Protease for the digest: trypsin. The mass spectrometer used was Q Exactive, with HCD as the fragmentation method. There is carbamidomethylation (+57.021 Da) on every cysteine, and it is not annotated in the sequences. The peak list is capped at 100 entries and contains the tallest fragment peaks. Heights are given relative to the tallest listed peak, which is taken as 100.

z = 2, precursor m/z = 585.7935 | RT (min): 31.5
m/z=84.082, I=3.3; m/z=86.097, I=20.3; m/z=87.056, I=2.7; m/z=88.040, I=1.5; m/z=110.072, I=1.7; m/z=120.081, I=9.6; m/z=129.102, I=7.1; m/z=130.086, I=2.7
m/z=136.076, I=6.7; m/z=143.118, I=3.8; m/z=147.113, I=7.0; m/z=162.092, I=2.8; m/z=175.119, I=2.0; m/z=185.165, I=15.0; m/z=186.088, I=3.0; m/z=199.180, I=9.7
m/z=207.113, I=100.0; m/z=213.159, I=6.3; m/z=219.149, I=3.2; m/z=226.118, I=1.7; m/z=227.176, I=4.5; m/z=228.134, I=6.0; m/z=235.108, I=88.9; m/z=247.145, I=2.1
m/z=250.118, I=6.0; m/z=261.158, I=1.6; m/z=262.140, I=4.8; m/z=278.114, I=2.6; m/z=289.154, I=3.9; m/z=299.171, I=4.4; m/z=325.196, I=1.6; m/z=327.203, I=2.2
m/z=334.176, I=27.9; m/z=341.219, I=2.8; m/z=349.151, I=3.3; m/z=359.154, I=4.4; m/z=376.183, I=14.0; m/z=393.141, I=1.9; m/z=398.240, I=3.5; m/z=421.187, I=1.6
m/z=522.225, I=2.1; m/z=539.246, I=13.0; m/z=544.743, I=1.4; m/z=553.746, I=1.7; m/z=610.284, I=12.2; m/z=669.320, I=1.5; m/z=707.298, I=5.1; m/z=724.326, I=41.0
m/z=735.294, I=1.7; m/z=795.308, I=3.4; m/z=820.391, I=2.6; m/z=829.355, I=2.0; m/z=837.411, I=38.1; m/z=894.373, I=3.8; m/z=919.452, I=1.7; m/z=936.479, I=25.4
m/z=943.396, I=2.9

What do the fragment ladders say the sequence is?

Precursor m/z = 585.7935, charge = 2+, neutral mass = 1169.572 Da.

y series from the C-terminal end, starting value H2O + H+ (19.018):
y1 147.113: +128.095 = K
y2 262.140: +115.027 = D
y3 376.183: +114.043 = N
y4 539.246: +163.063 = Y
y5 610.284: +71.038 = A
y6 724.326: +114.042 = N
y7 837.411: +113.085 = L/I
y8 936.479: +99.068 = V
MH+ - last y ion: 234.10 = a gap, perhaps A + Y, or F + S, or H + P

In the b series, reading runs from the N-terminus and begins at a proton (1.007):
b2 235.108: +234.101 = a gap, perhaps A + Y, or F + S, or H + P
b3 334.176: +99.068 = V

These steps get as far as (234.101 Da)VLNAYNDK, leaving the gaps open. L is written for L/I.

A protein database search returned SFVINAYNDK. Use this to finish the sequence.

234.101 = SF (calculated 234.100)
Calculated mass 1169.572 Da; observed 1169.572 Da.

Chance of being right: 0.99
Fragment annotation: 207.113 is a2; 235.108 is b2; 724.326 is y6; 837.411 is y7; 334.176 is b3; 936.479 is y8; 86.097 is imm. L/I; 185.165 is internal VI-CO; 376.183 is y3; 539.246 is y4; 610.284 is y5; 120.081 is imm. F; 129.102 is y1-H2O; 147.113 is y1; 136.076 is imm. Y; 213.159 is internal VI; 250.118 is internal YN-CO; 228.134 is internal IN; 707.298 is y6-NH3; 262.140 is y2; 299.171 is internal INA; 359.154 is y3-NH3; 398.240 is internal VINA; 349.151 is internal NAY; 84.082 is imm. K-NH3; 219.149 is internal FV-CO; 186.088 is internal NA; 87.056 is imm. N; 130.086 is y1-NH3; 820.391 is y7-NH3; 278.114 is internal YN; 327.203 is internal VIN; 522.225 is y4-NH3; 247.145 is internal FV; 393.141 is internal YND; 919.452 is y8-NH3; 88.040 is imm. D